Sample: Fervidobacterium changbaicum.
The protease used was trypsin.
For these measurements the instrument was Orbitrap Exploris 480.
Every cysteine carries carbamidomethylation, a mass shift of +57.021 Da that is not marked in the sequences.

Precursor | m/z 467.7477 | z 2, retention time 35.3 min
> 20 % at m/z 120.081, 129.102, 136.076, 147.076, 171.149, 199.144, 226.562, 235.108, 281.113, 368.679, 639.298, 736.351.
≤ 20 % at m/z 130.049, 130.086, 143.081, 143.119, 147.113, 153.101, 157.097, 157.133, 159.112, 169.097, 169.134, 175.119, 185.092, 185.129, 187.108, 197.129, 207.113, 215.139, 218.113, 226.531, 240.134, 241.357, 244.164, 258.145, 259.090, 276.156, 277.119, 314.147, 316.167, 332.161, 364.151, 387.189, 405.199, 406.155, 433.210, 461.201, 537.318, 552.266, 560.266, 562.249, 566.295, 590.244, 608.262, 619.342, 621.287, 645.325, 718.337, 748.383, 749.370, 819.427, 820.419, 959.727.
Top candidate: VVPSFEEK [99%]
Modifications: none | Chemical formula: C43H67N9O14 | Cleavages seen: 6 of 7 | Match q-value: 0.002 | From protein: 4Fe-4S dicluster domain-containing protein (CBS1_01710, A0ABX5QQC3) | Protein positions: 174-181 | Protein's organism: Fervidobacterium changbaicum | Measured neutral mass: 933.481 Da | Stretches of unproven order: none
Peak annotations: 171.15 = a2 | 736.35 = y6 | 368.68 = y6^2 | 120.08 = imm(F) | 639.30 = y5 | 129.10 = y1-H2O | 199.14 = b2 | 235.11 = internal SF | 552.27 = y4 | 207.11 = internal SF-CO | 461.20 = internal PSFE | 147.11 = y1 | 276.16 = y2 | 185.09 = internal PS | 258.15 = y2-H2O | 157.10 = internal PS-CO | 130.09 = y1-NH3 | 387.19 = y3-H2O | 332.16 = internal PSF | 590.24 = internal PSFEE | 405.20 = y3 | 277.12 = internal FE | 364.15 = internal SFE | 314.15 = internal PSF-H2O | 621.29 = y5-H2O | 169.13 = internal VP-CO | 718.34 = y6-H2O | 197.13 = internal VP